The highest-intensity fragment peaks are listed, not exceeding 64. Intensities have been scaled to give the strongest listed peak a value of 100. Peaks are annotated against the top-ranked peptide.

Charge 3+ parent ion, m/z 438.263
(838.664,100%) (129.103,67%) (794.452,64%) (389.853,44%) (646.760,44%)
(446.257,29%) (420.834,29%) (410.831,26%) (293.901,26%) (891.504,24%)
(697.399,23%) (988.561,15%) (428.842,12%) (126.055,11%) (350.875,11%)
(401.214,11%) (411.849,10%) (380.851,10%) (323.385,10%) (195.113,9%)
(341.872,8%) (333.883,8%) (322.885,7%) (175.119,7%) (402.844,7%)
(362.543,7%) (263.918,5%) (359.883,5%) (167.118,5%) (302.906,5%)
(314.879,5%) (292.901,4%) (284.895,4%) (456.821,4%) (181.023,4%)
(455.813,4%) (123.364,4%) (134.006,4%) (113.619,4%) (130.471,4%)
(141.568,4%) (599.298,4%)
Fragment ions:
y1: 175.119
y3: 401.214
y6: 697.399
y7: 794.452
y8: 891.504
y8++: 446.257
y9: 988.561
y10+++: 362.543
Leading candidate: KVPPPPPAKPER
P(correct): 99%
Mods: none | Elemental formula: C61H101N17O15 | Monoisotopic mass: 1311.7663 Da | Explained intensity: 26% | Measured neutral mass: 1311.767 Da

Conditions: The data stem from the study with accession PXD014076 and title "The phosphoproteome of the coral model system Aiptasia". Sample organism: Exaiptasia diaphana. Protein cleavage by trypsin. Charge deconvolution was applied to those fragments whose charge was readable.